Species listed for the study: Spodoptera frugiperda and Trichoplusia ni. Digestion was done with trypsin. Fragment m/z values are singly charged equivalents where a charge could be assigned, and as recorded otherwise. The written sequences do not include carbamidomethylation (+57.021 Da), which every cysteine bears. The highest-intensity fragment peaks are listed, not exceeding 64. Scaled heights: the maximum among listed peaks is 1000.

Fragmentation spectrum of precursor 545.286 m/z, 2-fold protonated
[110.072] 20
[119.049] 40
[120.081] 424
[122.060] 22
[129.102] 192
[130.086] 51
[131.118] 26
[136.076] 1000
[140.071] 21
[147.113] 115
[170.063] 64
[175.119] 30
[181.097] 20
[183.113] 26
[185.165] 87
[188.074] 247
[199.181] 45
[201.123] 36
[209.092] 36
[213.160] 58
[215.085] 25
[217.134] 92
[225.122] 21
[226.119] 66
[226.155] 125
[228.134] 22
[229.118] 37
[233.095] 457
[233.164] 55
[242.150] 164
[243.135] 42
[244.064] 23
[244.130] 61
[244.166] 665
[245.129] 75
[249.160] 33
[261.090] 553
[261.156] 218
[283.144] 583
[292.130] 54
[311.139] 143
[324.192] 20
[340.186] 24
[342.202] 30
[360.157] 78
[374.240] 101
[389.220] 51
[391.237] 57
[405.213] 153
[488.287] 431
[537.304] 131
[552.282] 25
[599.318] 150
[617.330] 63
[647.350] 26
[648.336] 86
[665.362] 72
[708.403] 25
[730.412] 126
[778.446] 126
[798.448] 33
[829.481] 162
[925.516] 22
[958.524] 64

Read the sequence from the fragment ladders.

Taking the precursor at m/z 545.286 with its charge of 2+, we get a neutral mass of 1088.557 Da.

y fragments, read from the C-terminus, starting with one water and one proton (19.018):
y1 147.113: +128.095 = K
y2 244.166: +97.053 = P
y3 391.237: +147.071 = F
y4 488.287: +97.050 = P
y5 617.330: +129.043 = E
y6 730.412: +113.082 = L/I
y7 829.481: +99.069 = V
y8 958.524: +129.043 = E
Step from the final y ion to the whole peptide (MH+): 131.04 = M

In the b series, reading runs from the N-terminus and begins at a proton (1.007):
b2 261.090: +260.083 = a gap that may be E + M (this step gives no order)
b3 360.157: +99.067 = V

The peptide assignment is MEVIEPFPK, for which the calculated mass is 1088.558 Da. The mass differences alone cannot distinguish L from I.

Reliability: secure, 99%
Peak annotations:
147.11: y1 +K
244.17: y2 +P
391.24: y3 +F
488.29: y4 +P
617.33: y5 +E
730.41: y6 +I
829.48: y7 +V
958.52: y8 +E
261.09: b2 +ME
360.16: b3 +V
129.10: y1-H2O
130.09: y1-NH3
226.16: y2-H2O
599.32: y5-H2O
233.10: a2
185.17: internal VI-CO
201.12: internal EV-CO
213.16: internal VI
217.13: internal PF-CO
225.12: internal IE-H2O
229.12: internal EV
243.14: internal IE
245.13: internal PF
324.19: internal EVI-H2O
340.19: internal IEP
342.20: internal EVI
120.08: immonium F